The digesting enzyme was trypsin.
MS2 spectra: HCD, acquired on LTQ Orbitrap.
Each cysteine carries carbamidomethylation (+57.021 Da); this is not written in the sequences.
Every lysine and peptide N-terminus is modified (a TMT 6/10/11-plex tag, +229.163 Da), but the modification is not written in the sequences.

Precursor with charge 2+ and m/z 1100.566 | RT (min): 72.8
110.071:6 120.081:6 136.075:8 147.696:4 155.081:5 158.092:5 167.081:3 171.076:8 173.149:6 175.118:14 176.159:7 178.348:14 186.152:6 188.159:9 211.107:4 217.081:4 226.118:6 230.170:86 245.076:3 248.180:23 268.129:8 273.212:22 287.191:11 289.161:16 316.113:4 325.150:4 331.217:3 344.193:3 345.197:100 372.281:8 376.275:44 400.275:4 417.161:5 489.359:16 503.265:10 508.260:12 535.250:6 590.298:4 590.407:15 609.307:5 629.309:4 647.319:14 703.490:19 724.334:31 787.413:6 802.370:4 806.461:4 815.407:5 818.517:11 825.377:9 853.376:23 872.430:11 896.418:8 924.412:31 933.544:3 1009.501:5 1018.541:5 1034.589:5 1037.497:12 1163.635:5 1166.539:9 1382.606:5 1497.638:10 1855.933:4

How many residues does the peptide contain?
15 residues long.

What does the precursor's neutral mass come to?
2199.117 Da, which is the difference m/z − 1.00728 multiplied by 2.

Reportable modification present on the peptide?
Yes. On the peptide: deamidation on N1.

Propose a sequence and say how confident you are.
N(deam)YTDEAIETDDLTIK, probability 99%

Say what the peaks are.
  136.08 Imm-Y
  217.08 internal TD
  230.17 intact tag
  245.08 internal DE
  316.11 internal DEA
  345.20 b1
  376.28 y1
  417.16 internal TDEA
  489.36 y2
  508.26 b2
  590.41 y3
  609.31 b3
  703.49 y4
  724.33 b4
  787.41 y12-H2O++
  818.52 y5
  825.38 a5
  853.38 b5
  896.42 a6
  924.41 b6
  933.54 y6
  1009.50 a7
  1034.59 y7
  1037.50 b7
  1163.64 y8
  1166.54 b8
  1382.61 b10
  1497.64 b11
  1855.93 y14

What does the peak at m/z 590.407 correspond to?
m/z 590.407 is assigned as y3, that is, the last 3 residues (TIK), charge 1+.